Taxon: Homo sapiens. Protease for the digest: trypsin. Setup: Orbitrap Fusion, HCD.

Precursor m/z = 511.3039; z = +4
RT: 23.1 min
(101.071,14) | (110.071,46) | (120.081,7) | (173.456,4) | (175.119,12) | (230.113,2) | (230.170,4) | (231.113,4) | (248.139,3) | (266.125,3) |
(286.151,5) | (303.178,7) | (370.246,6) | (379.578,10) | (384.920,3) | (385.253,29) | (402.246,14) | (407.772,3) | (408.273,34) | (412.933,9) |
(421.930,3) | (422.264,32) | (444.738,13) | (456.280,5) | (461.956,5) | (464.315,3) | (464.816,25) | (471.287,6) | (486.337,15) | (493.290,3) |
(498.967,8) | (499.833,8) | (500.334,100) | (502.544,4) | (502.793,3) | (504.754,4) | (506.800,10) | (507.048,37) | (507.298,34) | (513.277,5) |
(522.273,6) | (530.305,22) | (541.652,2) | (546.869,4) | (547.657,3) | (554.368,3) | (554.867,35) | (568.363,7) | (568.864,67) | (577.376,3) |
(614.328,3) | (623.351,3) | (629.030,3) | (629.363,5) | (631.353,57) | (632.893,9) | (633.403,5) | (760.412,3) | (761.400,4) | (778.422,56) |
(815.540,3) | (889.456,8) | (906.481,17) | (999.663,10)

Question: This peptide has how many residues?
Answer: The peptide has 13 residues.

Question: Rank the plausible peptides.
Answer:
  (tmt)-IK(tmt)DLAHQFTQVQR - 0.99

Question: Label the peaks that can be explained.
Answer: Imm-Q at 101.071; Imm-H at 110.071; Imm-F at 120.081; y1 at 175.119; internal-TQ at 230.113; whole tag at 230.170; internal-HQ at 266.125; y2-NH3 at 286.151; y2 at 303.178; b6+++ at 379.578; y3 at 402.246; b3++ at 408.273; b7+++ at 422.264; y7-H2O++ at 444.738; b4++ at 464.816; b8+++ at 471.287; b5++ at 500.334; precursor-H2O++++ at 506.800; precursor-NH3++++ at 507.048; precursor-NH3++++ isotope at 507.298; y4-NH3 at 513.277; y8++ at 522.273; y4 at 530.305; b10+++ at 547.657; b6++ at 568.864; y10++ at 614.328; y5 at 631.353; b7++ at 632.893; y6-H2O at 760.412; y6-NH3 at 761.400; y6 at 778.422; b3 at 815.540; y7-NH3 at 889.456; y7 at 906.481; b5 at 999.663

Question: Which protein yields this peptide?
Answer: ADP-ribosyl cyclase/cyclic ADP-ribose hydrolase 1 (CD38, P28907), residues 128 to 140.